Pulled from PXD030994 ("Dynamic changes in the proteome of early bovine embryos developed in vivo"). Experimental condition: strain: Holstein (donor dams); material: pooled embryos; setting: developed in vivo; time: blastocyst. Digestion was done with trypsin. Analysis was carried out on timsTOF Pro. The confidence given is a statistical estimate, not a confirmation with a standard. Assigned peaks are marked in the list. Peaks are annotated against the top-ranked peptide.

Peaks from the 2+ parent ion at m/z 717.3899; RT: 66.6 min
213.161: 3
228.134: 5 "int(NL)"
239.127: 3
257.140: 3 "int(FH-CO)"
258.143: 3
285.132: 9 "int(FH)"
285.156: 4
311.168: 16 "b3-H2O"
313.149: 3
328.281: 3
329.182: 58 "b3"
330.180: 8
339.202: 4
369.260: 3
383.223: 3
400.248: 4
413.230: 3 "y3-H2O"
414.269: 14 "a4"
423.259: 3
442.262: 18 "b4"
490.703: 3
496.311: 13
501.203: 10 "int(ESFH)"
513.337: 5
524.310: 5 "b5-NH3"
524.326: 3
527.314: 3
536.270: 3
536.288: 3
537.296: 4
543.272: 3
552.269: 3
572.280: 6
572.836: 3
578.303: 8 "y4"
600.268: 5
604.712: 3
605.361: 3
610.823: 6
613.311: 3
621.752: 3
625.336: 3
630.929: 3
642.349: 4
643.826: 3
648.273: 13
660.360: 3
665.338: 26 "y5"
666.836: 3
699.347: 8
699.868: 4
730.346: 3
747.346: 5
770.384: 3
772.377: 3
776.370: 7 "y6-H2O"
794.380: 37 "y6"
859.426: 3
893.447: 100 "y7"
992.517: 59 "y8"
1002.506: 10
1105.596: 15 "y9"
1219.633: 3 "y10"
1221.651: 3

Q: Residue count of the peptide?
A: 12 residues long.

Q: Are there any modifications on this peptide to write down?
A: No modifications to list.

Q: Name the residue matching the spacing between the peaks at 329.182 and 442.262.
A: The gap equals 113.080 and corresponds to leucine or isoleucine (L/I), which has a residue mass of 113.084.

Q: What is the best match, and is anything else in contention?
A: LTNLVVESFHFK (prob. 99%)

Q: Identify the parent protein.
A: Sodium-dependent phosphate transport protein 2B (SLC34A2, Q27960), residues 243 to 254.

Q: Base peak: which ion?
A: m/z 893.447 = y7; the last 7 residues (VESFHFK), charge 1+.

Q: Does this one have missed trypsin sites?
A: No, none.

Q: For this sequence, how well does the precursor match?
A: The theoretical m/z is 717.3930, which gives an error of -4.3 ppm.